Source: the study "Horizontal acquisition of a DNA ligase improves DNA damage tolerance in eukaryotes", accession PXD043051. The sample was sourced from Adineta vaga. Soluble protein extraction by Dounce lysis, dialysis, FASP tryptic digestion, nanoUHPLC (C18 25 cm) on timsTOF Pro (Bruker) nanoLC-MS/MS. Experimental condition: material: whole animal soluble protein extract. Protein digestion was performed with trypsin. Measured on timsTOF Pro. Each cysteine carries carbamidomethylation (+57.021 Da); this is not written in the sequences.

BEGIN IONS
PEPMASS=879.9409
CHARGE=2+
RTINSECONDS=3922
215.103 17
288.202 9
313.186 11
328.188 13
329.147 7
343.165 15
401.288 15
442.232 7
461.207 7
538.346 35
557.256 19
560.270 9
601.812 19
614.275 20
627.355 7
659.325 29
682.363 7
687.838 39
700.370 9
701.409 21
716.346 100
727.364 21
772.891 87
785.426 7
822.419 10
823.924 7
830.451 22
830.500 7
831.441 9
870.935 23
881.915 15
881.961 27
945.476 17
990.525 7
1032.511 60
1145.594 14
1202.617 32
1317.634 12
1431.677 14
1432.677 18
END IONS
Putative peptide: DVLGGN[+0.9840]GISDEYHIIR (99%)
Modified residues: deamidation on N6 | Molecular formula: C76H119N21O27 | Bonds covered: 14 of 15 | Residues the ladder does not order: I15-R16
Matched peaks:
b2 215.103
y2 288.202
b3 328.188
y3 401.288
b5 442.232
y4 538.346
b6 557.256
y10^2 601.812
b7 614.275
y11^2 659.325
y12^2 687.838
y5 701.409
y13^2 716.346
b8 727.364
y14^2 772.891
y15^2 822.419
y6 830.451
prec-H2O^2 870.935
y7 945.476
y8 1032.511
y9 1145.594
y10 1202.617
y11 1317.634
y13 1431.677
y13 M+1 1432.677